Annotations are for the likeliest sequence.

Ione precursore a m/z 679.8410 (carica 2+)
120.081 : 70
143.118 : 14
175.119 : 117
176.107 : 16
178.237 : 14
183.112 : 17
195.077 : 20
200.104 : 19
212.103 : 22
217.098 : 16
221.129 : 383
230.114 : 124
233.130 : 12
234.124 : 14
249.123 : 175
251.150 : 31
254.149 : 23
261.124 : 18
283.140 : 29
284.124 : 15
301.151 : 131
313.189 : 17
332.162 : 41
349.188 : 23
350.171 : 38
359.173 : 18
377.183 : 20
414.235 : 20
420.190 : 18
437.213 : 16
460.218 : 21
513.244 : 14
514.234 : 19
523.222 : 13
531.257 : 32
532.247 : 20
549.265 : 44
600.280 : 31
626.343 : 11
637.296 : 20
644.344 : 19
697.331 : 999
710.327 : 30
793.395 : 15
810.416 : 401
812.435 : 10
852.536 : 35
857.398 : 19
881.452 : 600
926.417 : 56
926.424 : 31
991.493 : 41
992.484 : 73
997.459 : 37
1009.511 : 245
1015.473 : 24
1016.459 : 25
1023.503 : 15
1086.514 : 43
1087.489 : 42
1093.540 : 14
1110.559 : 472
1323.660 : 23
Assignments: 175.12 -> y1, 437.21 -> y3, 600.28 -> y4, 697.33 -> y5, 810.42 -> y6, 881.45 -> y7, 1009.51 -> y8, 1110.56 -> y9, 249.12 -> b2, 350.17 -> b3, 549.27 -> b5, 420.19 -> y3-NH3, 793.40 -> y6-NH3, 991.49 -> y8-H2O, 992.48 -> y8-NH3, 1093.54 -> y9-NH3, 332.16 -> b3-H2O, 460.22 -> b4-H2O, 531.26 -> b5-H2O, 644.34 -> b6-H2O, 221.13 -> a2, 200.10 -> int QA, 212.10 -> int TQ-H2O, 230.11 -> int TQ, 233.13 -> int PY-CO, 261.12 -> int PY, 283.14 -> int TQA-H2O, 301.15 -> int TQA, 313.19 -> int QAL, 359.17 -> int FTQ-H2O, 377.18 -> int FTQ, 414.24 -> int TQAL, 523.22 -> int PYFD, 120.08 -> F immonium
Best candidate: TFTQALPYFDR (prob. 0.99)
Modifications: none; Elemental formula: C64H91N15O18; Calculated mass: 1357.6667 Da; Mass error: +0.6 ppm; Share of listed intensity explained: 86%; Protein: Complex I-49kD (LOC113502730, A0A7E5WJ80); Taxon: Trichoplusia ni; Order not fixed by the main ion series: T1-F2, F9-D10

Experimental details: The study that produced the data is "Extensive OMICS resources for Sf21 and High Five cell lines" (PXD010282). Organisms in this study: Spodoptera frugiperda and Trichoplusia ni. The protease here was trypsin. Charge deconvolution was applied to those fragments whose charge was readable.